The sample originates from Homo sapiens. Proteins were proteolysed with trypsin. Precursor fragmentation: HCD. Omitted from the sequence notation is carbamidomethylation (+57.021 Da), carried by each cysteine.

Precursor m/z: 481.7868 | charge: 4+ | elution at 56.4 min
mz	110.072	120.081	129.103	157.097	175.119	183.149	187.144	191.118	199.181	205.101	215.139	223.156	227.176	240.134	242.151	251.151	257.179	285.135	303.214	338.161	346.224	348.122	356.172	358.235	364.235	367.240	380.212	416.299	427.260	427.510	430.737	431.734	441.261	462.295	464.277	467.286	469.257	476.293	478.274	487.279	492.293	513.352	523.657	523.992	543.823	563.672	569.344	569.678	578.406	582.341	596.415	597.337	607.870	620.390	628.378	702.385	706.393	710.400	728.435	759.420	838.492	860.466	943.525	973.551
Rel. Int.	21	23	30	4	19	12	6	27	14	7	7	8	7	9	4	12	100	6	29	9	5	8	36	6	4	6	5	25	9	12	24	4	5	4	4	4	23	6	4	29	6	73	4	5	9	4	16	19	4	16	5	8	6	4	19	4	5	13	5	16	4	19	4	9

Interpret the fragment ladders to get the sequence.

For precursor m/z 481.7868 and charge 4+: neutral mass 1923.118 Da.

Starting from water plus a proton (19.018), the y series reads from the C-terminus:
y1 175.119: +156.101 = R
y2 303.214: +128.095 = K
y3 416.299: +113.085 = L/I
y4 513.352: +97.053 = P
y5 628.378: +115.026 = D
y6 759.420: +131.042 = M
y7 860.466: +101.046 = T
y8 973.551: +113.085 = L/I
MH+ minus the last y ion: 950.57 = a stretch of undetermined residues

For the b series, read from the N-terminus and start from a proton (1.007):
b? 356.172: +355.165 = a stretch of undetermined residues
b? 469.257: +113.085 = L/I
b? 582.341: +113.084 = L/I
b? 710.400: +128.059 = Q
b? 838.492: +128.092 = K

Between the cleavages of b 838.492 and y 973.551, by the precursor mass: 113.09 = L/I

So far the sequence reads [355.165 Da]LLQKLLTMDPLKR, with masses in place of the unread parts. Read L as L or I.

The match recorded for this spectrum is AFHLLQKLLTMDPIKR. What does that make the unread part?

355.165: AFH, 355.164 by calculation
Peptide mass: 1923.113 Da (calculated).

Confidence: 99%
What each peak is:
m/z 110.072: imm H
m/z 120.081: imm F
m/z 175.119: y1+
m/z 187.144: internal-LT-CO
m/z 191.118: a2+
m/z 199.181: internal-LL-CO
m/z 215.139: internal-LT
m/z 223.156: internal-HL-CO
m/z 227.176: internal-LL
m/z 242.151: internal-LQ
m/z 251.151: internal-HL
m/z 257.179: y4++
m/z 285.135: internal-FH
m/z 303.214: y2+
m/z 338.161: b3-H2O+
m/z 348.122: internal-TMD
m/z 356.172: b3+
m/z 364.235: internal-HLL
m/z 380.212: y6++
m/z 416.299: y3+
m/z 427.260: y14++++
m/z 427.510: y14++++ M+1
m/z 430.737: y7++
m/z 441.261: a4+
m/z 467.286: b8-H2O++
m/z 469.257: b4+
m/z 476.293: b8++
m/z 478.274: y8-H2O++
m/z 487.279: y8++
m/z 492.293: internal-HLLQ
m/z 513.352: y4+
m/z 523.657: y13+++
m/z 523.992: y13+++ M+1
m/z 543.823: y9++
m/z 569.344: y14+++
m/z 569.678: y14+++ M+1
m/z 582.341: b5+
m/z 607.870: y10++
m/z 628.378: y5+
m/z 706.393: b12++
m/z 710.400: b6+
m/z 728.435: y12++
m/z 759.420: y6+
m/z 838.492: b7+
m/z 860.466: y7+
m/z 973.551: y8+